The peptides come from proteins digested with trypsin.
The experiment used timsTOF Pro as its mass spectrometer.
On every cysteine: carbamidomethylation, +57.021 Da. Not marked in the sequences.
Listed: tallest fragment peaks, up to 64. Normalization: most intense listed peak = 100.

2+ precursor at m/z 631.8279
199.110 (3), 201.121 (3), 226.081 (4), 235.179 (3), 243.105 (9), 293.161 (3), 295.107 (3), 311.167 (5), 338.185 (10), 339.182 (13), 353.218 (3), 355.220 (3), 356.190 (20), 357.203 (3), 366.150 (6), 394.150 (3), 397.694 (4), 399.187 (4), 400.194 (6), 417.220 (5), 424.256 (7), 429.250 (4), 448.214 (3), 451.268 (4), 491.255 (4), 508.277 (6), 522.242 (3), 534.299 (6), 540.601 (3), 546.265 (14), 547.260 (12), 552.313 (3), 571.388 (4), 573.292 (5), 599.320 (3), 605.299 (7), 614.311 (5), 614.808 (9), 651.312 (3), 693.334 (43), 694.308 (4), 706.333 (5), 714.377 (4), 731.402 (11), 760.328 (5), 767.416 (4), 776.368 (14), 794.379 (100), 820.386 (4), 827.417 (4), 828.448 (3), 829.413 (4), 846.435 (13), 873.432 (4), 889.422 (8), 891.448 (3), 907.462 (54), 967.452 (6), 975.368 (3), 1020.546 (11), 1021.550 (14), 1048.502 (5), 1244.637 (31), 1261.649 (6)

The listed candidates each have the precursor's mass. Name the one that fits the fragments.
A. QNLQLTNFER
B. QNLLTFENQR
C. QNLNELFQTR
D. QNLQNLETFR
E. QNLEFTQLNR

B, i.e. QNLLTFENQR.

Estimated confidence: 0.99
Explained peaks: 794.379: y6 | 907.462: y7 | 693.334: y5 | 356.190: b3 | 546.265: y4 | 1021.550: y8 13C | 776.368: y6-H2O | 846.435: b7 | 1020.546: y8 | 338.185: b3-H2O | 243.105: b2 | 400.194: y3-NH3 | 417.220: y3 | 829.413: b7-NH3 | 397.694: y6++ | 226.081: b2-NH3 | 451.268: b4-H2O | 552.313: b5-H2O